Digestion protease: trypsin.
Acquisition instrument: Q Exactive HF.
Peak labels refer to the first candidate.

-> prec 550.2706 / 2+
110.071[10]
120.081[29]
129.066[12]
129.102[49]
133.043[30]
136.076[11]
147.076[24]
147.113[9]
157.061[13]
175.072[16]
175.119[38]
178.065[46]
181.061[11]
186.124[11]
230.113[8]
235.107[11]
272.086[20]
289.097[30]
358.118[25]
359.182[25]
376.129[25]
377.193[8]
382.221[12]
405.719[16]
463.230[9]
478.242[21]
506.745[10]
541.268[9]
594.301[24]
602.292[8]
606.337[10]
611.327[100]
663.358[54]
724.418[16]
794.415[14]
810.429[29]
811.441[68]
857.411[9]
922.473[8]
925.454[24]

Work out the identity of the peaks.
230.113  y2
611.327  y5
811.441  y7
289.097  b2
376.129  b3
594.301  y5-17
794.415  y7-17
922.473  y8-17
358.118  b3-18
133.043  a1
541.268  parent-18(2+)
382.221  internal PQR

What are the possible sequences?
C(cam)QSLPQRPN (99%)